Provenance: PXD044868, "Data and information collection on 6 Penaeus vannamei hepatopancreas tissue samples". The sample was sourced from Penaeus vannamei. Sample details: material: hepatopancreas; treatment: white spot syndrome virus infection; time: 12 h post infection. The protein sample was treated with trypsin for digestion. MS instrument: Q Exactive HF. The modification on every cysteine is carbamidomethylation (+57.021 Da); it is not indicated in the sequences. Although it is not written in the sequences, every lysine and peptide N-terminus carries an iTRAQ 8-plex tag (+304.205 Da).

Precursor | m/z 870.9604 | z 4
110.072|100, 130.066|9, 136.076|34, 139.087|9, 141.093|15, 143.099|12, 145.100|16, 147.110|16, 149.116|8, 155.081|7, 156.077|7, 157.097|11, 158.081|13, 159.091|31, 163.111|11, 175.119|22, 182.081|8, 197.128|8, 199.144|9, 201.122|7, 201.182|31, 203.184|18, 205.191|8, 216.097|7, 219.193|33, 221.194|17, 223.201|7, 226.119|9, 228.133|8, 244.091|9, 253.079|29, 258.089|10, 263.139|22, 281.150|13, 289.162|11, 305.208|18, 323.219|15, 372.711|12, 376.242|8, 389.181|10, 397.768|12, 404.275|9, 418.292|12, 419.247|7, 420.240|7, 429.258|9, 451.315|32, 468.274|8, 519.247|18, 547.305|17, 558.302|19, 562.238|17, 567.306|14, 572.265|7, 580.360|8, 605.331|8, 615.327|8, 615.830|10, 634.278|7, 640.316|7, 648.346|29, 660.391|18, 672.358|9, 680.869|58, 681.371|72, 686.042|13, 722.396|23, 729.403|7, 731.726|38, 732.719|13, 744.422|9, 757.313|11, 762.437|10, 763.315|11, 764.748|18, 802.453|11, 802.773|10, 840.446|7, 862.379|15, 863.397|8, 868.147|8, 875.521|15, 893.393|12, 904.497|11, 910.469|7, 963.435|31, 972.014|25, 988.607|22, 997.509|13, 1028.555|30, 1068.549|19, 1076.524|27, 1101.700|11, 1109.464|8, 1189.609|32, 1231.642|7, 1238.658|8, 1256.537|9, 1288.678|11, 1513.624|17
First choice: GKPNWEHLNEELHVLITVEDTENR (high)
Modified residues: only the fixed ones; Molecular formula: C139[13C]14H242N42[15N]2O48; Mass error: -3.8 ppm; Bond coverage: 15 of 23; Order taken from the database: G1-K2, P3-H7, L8-E10, T21-E22
Marked peaks: 110.072 immonium H, 159.091 immonium W, 175.119 y1, 289.162 y2, 397.768 b2²⁺, 519.247 y4, 605.331 b10³⁺, 634.278 y5, 648.346 b11³⁺, 686.042 b12³⁺, 729.403 b7²⁺, 731.726 b13³⁺, 763.315 y6, 764.748 b14³⁺, 802.453 b15³⁺, 862.379 y7, 963.435 y8, 972.014 b11²⁺, 988.607 b4-NH3, 1028.555 b12²⁺, 1076.524 y9, 1189.609 y10, 1288.678 y11